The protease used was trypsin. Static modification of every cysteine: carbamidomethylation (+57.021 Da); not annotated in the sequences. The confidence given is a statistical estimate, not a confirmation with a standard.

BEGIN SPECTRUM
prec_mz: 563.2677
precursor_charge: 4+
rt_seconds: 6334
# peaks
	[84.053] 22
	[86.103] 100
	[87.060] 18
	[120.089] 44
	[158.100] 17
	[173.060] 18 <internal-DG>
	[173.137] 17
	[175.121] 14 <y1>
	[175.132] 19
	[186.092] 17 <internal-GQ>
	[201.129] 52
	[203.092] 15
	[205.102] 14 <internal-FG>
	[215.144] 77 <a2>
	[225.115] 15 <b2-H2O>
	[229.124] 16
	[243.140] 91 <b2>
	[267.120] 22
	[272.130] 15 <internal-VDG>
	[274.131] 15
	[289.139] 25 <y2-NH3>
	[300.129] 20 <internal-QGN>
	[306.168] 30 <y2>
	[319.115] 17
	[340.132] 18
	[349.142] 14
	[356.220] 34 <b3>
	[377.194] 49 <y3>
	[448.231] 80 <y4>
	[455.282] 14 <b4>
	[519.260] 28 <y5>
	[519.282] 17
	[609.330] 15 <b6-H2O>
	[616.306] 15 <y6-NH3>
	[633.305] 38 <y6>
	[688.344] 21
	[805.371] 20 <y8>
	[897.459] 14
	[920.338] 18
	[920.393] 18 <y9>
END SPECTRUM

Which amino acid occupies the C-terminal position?
The residue is arginine (R).

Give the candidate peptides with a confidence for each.
1. LELVDGQGNFGSIDGDNAAAMR (secure)